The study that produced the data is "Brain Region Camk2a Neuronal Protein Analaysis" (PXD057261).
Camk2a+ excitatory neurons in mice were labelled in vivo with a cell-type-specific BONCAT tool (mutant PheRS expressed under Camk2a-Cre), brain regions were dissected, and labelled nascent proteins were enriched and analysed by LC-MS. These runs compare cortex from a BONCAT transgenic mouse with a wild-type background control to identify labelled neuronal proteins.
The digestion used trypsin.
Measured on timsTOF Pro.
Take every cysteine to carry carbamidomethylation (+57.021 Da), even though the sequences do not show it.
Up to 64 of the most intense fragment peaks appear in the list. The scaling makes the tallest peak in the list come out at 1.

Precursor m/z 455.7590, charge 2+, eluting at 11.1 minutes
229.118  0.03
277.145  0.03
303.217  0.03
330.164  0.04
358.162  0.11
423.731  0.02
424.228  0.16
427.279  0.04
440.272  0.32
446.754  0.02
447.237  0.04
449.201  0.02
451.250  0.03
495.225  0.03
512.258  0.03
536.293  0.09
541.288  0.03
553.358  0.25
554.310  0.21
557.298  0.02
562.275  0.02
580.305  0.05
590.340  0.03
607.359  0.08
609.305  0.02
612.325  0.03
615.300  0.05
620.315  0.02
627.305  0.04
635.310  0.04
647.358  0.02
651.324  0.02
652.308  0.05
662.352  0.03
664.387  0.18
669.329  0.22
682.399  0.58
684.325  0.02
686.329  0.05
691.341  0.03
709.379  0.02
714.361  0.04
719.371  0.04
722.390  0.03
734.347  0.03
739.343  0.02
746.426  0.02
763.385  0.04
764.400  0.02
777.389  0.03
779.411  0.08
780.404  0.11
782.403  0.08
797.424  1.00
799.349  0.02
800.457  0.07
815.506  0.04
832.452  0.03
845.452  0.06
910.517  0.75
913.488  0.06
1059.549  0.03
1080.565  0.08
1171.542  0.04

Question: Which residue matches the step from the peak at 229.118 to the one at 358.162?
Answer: Measured gap 129.044 versus residue mass 129.043: a match to glutamate (E).

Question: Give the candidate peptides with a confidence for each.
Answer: LDELHRK
Reliability: 0.99

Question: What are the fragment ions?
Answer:
797.424 → y6+
682.399 → y5+
440.272 → y3+
553.358 → y4+
664.387 → y5-H2O+
780.404 → y6-NH3+
358.162 → b3+
536.293 → ELHR internal
779.411 → y6-H2O+
447.237 → precursor-NH3++
330.164 → a3+
303.217 → y2+
229.118 → b2+
764.400 → b6+
446.754 → precursor-H2O++

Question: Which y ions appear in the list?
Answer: y2, y3, y4, y5 and y6.

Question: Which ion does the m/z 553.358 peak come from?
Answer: For m/z 553.358, the assignment is y4+: the last 4 residues (LHRK), charge 1+.

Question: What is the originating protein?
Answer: Sodium/potassium-transporting ATPase subunit alpha-1 (Atp1a1, Q8VDN2), residues 48 to 54; the same sequence is also encoded elsewhere (other genes: 1).

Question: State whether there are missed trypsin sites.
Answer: Number missed: 1, directly after R6.